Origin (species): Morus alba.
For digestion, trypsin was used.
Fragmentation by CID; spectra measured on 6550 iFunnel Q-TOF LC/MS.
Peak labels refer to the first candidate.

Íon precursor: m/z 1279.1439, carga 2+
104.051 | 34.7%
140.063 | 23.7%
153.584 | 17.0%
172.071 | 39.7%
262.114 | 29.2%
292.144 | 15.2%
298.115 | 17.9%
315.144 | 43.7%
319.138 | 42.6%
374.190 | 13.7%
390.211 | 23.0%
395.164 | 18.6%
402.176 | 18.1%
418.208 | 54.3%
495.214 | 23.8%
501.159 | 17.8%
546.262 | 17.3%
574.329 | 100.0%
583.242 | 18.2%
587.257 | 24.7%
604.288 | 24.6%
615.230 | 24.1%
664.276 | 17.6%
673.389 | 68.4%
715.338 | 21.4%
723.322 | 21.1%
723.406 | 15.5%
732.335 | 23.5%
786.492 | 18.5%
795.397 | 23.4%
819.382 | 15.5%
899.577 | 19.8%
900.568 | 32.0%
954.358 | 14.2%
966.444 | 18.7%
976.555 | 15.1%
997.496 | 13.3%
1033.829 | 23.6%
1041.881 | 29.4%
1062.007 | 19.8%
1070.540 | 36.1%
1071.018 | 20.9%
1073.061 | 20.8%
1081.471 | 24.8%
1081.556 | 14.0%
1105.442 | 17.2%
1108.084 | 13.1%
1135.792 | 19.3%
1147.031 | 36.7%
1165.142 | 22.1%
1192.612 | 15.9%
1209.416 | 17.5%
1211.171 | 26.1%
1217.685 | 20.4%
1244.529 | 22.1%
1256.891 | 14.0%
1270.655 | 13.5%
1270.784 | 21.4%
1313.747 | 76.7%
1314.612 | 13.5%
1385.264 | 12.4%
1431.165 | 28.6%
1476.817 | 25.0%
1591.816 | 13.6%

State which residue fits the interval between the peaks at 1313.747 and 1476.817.
The difference is 163.070, which corresponds to tyrosine (Y), residue mass 163.063.

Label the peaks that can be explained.
- 574.329: y5
- 1313.747: y12
- 673.389: y6
- 418.208: b4
- 315.144: int WQ
- 319.138: b3
- 172.071: b2
- 1070.540: y18^2+
- 1476.817: y13
- 1081.471: b9
- 587.257: b5-NH3
- 604.288: b5
- 732.335: b6
- 390.211: a4
- 1244.529: b10
- 1062.007: y18-NH3^2+
- 899.577: y8
- 966.444: b8
- 786.492: y7
- 402.176: int WQS
- 819.382: b7
- 1591.816: y14

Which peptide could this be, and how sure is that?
{"GNFVWQSFDYPTDTLLVGQTLR": "99%"}